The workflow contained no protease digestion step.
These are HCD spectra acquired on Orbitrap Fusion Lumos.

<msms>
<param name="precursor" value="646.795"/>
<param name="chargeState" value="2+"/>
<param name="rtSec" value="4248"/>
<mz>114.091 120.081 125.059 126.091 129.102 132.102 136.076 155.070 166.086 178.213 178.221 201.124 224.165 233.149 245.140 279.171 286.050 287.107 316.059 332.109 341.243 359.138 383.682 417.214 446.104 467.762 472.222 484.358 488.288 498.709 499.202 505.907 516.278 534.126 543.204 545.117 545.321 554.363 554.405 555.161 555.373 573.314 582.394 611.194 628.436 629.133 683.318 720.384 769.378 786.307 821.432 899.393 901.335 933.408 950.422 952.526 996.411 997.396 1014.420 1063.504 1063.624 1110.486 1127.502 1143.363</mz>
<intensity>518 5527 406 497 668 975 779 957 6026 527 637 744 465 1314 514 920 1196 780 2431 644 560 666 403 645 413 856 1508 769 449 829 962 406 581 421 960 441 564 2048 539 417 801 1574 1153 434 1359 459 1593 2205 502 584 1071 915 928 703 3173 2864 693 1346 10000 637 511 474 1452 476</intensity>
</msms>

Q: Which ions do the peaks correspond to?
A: 166.086 y(1), 279.171 y(2), 472.222 b(4), 683.318 b(6), 899.393 b(8), 1014.420 b(9), 1127.502 b(10), 950.422 b(9)-CH4SO, 996.411 b(9)-H2O, 997.396 b(9)-NH3, 1063.504 b(10)-CH4SO, 1110.486 b(10)-NH3, 332.109 internal TDD, 359.138 internal PM(+15.99)N, 543.204 internal PNTDD, 120.081 imm. F

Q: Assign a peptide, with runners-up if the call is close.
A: IPM(+15.99)NPNTDDLF (prob. 99%)

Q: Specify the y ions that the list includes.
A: y1 and y2.

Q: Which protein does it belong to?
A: Plastin-3 (PLS3, P13797), residues 147 to 157.